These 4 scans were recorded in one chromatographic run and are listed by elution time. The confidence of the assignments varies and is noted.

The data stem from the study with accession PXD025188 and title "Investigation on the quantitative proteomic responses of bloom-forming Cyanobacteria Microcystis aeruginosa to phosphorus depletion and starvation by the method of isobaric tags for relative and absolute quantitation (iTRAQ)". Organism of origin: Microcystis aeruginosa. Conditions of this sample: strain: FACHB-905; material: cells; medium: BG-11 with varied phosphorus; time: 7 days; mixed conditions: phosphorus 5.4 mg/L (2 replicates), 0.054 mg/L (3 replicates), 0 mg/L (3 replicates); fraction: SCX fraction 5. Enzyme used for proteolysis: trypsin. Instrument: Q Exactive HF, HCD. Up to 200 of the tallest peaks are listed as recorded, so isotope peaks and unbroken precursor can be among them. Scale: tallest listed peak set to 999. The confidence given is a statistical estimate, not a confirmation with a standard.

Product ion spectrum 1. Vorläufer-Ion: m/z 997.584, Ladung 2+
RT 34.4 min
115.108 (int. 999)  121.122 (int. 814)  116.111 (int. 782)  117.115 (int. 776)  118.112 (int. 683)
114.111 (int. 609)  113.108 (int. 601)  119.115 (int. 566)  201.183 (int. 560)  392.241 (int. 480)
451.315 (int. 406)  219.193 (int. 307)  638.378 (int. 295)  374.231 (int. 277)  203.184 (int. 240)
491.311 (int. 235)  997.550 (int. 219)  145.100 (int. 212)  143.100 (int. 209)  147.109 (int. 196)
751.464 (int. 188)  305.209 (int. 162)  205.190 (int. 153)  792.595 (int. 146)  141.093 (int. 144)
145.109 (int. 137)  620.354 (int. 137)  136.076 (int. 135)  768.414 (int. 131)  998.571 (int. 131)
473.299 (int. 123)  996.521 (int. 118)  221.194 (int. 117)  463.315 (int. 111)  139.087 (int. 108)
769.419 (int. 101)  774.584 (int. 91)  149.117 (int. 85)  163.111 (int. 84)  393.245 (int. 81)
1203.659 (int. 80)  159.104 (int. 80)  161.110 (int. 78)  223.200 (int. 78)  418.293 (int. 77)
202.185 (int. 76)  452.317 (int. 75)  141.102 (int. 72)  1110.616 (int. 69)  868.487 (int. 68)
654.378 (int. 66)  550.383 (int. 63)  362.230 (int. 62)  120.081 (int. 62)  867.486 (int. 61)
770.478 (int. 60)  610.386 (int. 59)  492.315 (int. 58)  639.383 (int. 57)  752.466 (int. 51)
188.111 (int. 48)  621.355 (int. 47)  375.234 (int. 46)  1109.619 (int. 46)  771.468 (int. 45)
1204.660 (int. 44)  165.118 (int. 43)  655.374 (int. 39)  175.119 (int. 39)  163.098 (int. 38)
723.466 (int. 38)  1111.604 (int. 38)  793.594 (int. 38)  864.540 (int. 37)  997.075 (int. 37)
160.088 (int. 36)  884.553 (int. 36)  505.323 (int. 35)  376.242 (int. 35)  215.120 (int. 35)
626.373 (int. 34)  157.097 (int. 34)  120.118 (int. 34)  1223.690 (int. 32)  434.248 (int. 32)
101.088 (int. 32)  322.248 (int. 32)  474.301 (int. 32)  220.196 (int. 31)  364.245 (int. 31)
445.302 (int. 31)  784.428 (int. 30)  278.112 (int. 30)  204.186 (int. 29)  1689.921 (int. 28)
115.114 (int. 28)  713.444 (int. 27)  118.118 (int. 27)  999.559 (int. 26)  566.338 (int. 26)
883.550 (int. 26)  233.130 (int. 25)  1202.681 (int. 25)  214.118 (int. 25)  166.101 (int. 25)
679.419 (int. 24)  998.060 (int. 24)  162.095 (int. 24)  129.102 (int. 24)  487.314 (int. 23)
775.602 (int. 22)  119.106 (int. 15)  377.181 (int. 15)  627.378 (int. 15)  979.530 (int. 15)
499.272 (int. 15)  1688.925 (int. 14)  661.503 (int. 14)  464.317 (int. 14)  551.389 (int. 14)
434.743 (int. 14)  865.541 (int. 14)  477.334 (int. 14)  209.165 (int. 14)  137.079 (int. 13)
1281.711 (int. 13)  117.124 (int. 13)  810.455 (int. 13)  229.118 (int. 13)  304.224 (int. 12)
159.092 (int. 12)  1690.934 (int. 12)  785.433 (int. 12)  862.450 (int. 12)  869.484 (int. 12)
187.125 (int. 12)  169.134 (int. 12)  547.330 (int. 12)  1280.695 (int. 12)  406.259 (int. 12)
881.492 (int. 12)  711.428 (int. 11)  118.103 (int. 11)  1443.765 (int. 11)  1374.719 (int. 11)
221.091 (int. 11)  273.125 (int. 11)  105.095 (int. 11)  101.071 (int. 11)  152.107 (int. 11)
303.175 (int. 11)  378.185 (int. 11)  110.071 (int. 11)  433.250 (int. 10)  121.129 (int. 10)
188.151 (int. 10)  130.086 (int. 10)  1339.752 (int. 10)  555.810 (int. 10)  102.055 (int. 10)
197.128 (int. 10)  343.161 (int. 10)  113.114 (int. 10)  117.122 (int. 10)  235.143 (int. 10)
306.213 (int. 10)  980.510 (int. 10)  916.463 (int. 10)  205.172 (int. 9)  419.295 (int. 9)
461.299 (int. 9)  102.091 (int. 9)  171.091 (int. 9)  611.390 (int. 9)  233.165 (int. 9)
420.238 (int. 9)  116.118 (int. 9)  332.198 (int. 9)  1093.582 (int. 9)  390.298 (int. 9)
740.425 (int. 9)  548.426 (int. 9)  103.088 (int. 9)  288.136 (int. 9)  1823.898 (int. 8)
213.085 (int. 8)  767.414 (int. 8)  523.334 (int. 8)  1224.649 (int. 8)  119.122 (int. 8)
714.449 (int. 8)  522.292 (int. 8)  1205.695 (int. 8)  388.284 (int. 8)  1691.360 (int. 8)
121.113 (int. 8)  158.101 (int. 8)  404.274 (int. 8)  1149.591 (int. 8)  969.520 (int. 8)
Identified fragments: y1 +K(itraq8) at 451.315 | y2 +V at 550.383 | y3 +Y at 713.444 | y4 +G at 770.478 | y5 +I at 883.550 | b1 +(itraq8)-S at 392.241 | b2 +V at 491.311 | b3 +Y at 654.378 | b4 +N at 768.414 | b5 +V at 867.486 | b7 +EI at 1109.619 | b2-H2O at 473.299 | a1 at 364.245 | a2 at 463.315 | a3 at 626.373 | a4 at 740.425 | internal-NVE at 343.161 | internal-VYN at 377.181 | immonium E at 102.055 | immonium Y at 136.076 | intact tag at 305.209 | tag reporter at 113.108 | tag reporter at 113.114 | tag reporter at 114.111 | tag reporter at 115.108 | tag reporter at 115.114 | tag reporter at 116.111 | tag reporter at 116.118 | tag reporter at 117.115 | tag reporter at 117.122 | tag reporter at 118.103 | tag reporter at 118.112 | tag reporter at 118.118 | tag reporter at 119.106 | tag reporter at 119.115 | tag reporter at 119.122 | tag reporter at 120.118 | tag reporter at 121.113 | tag reporter at 121.122 | immonium Y+i at 137.079 | intact tag+i at 306.213 | b1+i at 393.245 | y1+i at 452.317 | a2+i at 464.317 | b2-H2O+i at 474.301 | b2+i at 492.315 | y2+i at 551.389 | a3+i at 627.378 | y3+i at 714.449 | b4+i at 769.419 | b5+i at 868.487 | b5+2i at 869.484 | y5+i at 884.553 | b7+i at 1110.616
Peptide candidates: {"(itraq8)-SVYNVEIIGYVK(itraq8) with an M+2 precursor": "99%"}
Order not shown by the fragments: E6-I7

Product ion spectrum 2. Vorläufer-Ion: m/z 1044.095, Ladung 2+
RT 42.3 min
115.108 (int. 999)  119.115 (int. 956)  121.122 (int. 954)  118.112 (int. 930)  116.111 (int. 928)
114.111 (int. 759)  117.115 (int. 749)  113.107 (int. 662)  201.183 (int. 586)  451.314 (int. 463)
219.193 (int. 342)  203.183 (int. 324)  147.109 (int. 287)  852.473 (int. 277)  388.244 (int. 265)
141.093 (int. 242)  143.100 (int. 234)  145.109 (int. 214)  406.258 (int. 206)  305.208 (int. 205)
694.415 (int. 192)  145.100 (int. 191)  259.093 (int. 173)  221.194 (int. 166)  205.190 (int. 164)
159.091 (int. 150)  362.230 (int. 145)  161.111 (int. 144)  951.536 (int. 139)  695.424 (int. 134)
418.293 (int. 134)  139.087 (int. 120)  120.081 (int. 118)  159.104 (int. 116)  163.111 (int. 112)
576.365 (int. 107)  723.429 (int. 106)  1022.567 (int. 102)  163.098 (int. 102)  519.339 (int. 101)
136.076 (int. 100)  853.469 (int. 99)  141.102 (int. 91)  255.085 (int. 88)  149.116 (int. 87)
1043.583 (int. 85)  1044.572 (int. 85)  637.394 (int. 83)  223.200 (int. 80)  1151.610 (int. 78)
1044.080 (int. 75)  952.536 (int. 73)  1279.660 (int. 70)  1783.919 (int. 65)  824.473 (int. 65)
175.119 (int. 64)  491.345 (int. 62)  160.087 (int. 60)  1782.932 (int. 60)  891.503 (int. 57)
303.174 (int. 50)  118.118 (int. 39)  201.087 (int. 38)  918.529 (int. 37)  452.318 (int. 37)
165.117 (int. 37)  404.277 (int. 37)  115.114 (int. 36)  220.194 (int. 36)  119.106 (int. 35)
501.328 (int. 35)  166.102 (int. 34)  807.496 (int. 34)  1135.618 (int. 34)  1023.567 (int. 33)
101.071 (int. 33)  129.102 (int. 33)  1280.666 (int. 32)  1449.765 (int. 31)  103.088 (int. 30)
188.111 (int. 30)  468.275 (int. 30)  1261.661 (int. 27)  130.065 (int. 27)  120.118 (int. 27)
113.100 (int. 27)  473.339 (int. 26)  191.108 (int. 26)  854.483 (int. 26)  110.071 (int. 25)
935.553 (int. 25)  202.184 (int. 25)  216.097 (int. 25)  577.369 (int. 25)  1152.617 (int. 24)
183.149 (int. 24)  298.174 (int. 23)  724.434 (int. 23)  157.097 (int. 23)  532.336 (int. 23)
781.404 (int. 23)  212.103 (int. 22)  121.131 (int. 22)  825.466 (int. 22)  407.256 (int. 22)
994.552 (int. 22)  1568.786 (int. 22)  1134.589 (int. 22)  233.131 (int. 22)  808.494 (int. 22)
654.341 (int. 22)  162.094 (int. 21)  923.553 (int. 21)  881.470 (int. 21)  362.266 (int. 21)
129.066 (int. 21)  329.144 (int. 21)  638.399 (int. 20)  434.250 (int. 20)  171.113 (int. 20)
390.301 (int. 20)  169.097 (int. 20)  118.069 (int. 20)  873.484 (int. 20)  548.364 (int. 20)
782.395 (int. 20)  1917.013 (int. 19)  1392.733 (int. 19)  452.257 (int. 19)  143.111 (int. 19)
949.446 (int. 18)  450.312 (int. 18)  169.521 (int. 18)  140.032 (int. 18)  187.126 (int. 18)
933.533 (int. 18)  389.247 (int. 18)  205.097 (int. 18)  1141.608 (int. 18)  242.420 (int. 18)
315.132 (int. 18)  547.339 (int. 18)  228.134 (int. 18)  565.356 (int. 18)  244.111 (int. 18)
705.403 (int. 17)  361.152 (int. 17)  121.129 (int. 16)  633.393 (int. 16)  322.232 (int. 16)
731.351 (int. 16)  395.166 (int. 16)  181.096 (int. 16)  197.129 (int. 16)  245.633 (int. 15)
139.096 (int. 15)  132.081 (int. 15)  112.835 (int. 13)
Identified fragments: y1 +K(itraq8) at 451.314 | y2 +W at 637.394 | y3 +G at 694.415 | y4 +L at 807.496 | y5 +Q at 935.553 | y7 +AE at 1135.618 | b1 +(itraq8)-T at 406.258 | b2 +L at 519.339 | b3 +G at 576.365 | b4 +F at 723.429 | b5 +E at 852.473 | b6 +V at 951.536 | b7 +A at 1022.567 | b8 +E at 1151.610 | b9 +Q at 1279.660 | b10 +L at 1392.733 | b11 +G at 1449.765 | y5-NH3 at 918.529 | b2-H2O at 501.328 | b6-H2O at 933.533 | b9-H2O at 1261.661 | a2 at 491.345 | a3 at 548.364 | a5 at 824.473 | precursor²⁺ at 1043.583 | internal-AEQ at 329.144 | immonium Q at 101.071 | immonium W at 159.091 | intact tag at 305.208 | tag reporter at 113.107 | tag reporter at 114.111 | tag reporter at 115.108 | tag reporter at 115.114 | tag reporter at 116.111 | tag reporter at 117.115 | tag reporter at 118.112 | tag reporter at 118.118 | tag reporter at 119.106 | tag reporter at 119.115 | tag reporter at 120.118 | tag reporter at 121.122 | y1+i at 452.318 | b3+i at 577.369 | y2+i at 638.399 | y3+i at 695.424 | b4+i at 724.434 | y4+i at 808.494 | b5+i at 853.469 | b6+i at 952.536 | b7+i at 1023.567 | precursor²⁺+i at 1044.080 | b8+i at 1152.617 | b9+i at 1280.666
Peptide candidates: {"(itraq8)-TLGFEVAEQLGWK(itraq8) with an M+1 precursor": "99%"}
Order not shown by the fragments: none

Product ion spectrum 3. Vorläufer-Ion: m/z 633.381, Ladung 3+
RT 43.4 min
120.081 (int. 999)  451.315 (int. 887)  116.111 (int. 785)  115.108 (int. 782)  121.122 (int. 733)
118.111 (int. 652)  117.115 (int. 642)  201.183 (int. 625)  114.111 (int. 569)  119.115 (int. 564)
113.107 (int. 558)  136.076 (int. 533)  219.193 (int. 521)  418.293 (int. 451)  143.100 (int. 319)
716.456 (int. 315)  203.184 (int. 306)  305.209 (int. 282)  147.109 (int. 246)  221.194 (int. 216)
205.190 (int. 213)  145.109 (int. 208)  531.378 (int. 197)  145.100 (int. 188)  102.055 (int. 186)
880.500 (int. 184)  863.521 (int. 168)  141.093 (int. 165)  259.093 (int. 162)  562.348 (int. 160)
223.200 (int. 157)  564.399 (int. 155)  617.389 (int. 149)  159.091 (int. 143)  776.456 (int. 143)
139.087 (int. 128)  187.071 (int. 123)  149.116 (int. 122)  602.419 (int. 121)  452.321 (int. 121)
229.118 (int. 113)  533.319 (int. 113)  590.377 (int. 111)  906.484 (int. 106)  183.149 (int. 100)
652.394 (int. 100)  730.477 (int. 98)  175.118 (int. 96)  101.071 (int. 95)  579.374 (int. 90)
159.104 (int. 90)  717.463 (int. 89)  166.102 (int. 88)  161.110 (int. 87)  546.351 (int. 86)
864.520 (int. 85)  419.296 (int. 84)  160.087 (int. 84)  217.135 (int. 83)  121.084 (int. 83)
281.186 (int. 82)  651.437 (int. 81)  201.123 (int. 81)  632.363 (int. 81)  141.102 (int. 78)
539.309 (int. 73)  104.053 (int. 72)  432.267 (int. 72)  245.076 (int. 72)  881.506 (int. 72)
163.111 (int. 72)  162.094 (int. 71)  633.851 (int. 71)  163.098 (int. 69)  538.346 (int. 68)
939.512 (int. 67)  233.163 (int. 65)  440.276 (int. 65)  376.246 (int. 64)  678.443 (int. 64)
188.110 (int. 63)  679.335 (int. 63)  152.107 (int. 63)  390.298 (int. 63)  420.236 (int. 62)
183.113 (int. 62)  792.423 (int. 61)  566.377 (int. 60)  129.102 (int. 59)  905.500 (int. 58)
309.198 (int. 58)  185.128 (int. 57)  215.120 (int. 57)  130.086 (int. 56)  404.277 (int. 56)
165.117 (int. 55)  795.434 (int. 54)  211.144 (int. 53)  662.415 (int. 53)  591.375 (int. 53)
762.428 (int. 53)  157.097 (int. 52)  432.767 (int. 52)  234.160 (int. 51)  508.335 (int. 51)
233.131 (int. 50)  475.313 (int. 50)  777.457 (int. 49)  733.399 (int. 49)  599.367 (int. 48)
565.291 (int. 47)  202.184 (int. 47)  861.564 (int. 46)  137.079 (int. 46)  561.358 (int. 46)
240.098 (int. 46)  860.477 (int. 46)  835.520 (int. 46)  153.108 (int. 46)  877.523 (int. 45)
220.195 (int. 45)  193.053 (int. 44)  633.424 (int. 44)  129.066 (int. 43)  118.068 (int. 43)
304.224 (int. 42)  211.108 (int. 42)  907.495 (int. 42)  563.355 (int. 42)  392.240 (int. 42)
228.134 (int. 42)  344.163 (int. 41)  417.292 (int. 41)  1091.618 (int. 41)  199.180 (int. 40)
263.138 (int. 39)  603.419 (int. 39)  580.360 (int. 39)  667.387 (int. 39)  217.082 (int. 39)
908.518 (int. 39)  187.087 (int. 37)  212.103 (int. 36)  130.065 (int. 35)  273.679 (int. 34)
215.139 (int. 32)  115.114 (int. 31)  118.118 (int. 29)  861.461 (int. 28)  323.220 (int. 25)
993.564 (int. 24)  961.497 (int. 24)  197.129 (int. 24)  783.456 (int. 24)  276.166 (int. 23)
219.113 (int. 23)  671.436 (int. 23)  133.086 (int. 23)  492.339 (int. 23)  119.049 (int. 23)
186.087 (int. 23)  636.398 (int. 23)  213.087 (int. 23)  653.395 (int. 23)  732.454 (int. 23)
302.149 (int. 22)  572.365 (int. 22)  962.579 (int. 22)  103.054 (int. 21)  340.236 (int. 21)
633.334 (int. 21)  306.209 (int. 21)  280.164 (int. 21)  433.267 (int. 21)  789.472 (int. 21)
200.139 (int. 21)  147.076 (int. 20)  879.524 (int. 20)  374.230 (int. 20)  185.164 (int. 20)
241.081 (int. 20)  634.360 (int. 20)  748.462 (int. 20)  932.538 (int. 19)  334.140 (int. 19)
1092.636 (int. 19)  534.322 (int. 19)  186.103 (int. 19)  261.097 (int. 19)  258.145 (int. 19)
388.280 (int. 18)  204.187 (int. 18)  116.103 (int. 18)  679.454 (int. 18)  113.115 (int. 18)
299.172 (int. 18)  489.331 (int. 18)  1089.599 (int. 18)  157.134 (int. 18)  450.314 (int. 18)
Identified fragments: y1 +K(itraq8) at 451.315 | y2 +Q at 579.374 | y3 +V at 678.443 | b1 +(itraq8)-I at 418.293 | b2 +L at 531.378 | b3 +A at 602.419 | b4 +N at 716.456 | b5 +F at 863.521 | b6 +V at 962.579 | b7 +Q(deam) at 1091.618 | y2-NH3 at 562.348 | y4-NH3 at 789.472 | a1 at 390.298 | internal-LAN at 299.172 | immonium Q at 101.071 | intact tag at 305.209 | tag reporter at 113.107 | tag reporter at 113.115 | tag reporter at 114.111 | tag reporter at 115.108 | tag reporter at 115.114 | tag reporter at 116.103 | tag reporter at 116.111 | tag reporter at 117.115 | tag reporter at 118.111 | tag reporter at 118.118 | tag reporter at 119.115 | tag reporter at 121.122 | intact tag+i at 306.209 | b1+i at 419.296 | y1+i at 452.321 | y2-NH3+i at 563.355 | b3+i at 603.419 | b4+i at 717.463 | b5+i at 864.520
Peptide candidates: {"(itraq8)-ILANFVQ(deam)QVQK(itraq8) with an M+1 precursor": "50%", "(itraq8)-ILANFVQQ(deam)VQK(itraq8) with an M+1 precursor": "35%"}

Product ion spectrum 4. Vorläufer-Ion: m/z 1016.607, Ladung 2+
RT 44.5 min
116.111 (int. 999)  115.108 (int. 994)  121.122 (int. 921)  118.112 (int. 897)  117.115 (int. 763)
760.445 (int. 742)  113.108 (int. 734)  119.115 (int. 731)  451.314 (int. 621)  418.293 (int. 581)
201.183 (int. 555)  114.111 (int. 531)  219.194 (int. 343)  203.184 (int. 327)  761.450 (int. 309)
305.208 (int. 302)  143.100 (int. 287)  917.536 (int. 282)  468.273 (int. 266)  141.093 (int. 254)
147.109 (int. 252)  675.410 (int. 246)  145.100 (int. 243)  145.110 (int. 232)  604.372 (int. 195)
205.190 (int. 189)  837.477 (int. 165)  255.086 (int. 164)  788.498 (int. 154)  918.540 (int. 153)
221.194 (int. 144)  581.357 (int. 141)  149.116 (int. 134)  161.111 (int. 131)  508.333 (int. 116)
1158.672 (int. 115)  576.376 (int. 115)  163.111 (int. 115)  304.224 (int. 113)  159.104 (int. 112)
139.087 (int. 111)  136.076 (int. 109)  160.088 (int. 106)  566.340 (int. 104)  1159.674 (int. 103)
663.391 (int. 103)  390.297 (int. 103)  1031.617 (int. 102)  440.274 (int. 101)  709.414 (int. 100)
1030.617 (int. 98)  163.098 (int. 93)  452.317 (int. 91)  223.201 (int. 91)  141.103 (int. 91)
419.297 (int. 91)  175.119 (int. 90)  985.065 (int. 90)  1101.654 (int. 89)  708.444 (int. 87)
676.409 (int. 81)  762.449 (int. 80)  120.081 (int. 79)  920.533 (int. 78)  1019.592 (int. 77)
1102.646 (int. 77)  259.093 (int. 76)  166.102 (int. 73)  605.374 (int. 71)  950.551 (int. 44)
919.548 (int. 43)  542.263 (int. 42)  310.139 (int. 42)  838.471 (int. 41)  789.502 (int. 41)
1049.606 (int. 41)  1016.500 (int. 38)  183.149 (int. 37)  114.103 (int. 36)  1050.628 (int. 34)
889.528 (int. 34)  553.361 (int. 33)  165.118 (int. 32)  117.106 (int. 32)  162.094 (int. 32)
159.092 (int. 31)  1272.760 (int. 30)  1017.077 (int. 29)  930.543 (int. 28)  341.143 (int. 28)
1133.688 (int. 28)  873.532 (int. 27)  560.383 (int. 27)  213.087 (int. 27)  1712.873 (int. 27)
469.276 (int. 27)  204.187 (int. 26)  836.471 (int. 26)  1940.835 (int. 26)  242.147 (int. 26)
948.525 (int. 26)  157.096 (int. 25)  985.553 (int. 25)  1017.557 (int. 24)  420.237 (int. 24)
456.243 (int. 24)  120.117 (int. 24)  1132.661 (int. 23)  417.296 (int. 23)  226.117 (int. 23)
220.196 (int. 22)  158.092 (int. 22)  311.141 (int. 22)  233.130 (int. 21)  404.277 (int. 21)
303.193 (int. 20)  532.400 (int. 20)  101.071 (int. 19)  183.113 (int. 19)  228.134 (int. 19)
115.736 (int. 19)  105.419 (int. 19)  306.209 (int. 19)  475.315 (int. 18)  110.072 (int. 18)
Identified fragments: y1 +K(itraq8) at 451.314 | y2 +D at 566.340 | y3 +P at 663.391 | y4 +P at 760.445 | y5 +L at 873.532 | y6 +G at 930.543 | b1 +(itraq8)-L at 418.293 | b2 +W at 604.372 | b3 +A at 675.410 | b4 +L at 788.498 | b5 +E at 917.536 | b6 +L at 1030.617 | b7 +A at 1101.654 | b8 +G at 1158.672 | a1 at 390.297 | a2 at 576.376 | internal-LAG at 242.147 | internal-PPD at 310.139 | immonium W at 159.092 | intact tag at 305.208 | tag reporter at 113.108 | tag reporter at 114.103 | tag reporter at 114.111 | tag reporter at 115.108 | tag reporter at 116.111 | tag reporter at 117.106 | tag reporter at 117.115 | tag reporter at 118.112 | tag reporter at 119.115 | tag reporter at 120.117 | tag reporter at 121.122 | intact tag+i at 306.209 | b1+i at 419.297 | y1+i at 452.317 | b2+i at 605.374 | b3+i at 676.409 | y4+i at 761.450 | y4+2i at 762.449 | b4+i at 789.502 | b5+i at 918.540 | b5+2i at 919.548 | b6+i at 1031.617 | b8+i at 1159.674
Peptide candidates: {"(itraq8)-LWALELAGLPPDK(itraq8) with an M+1 precursor": "99%"}
Order not shown by the fragments: none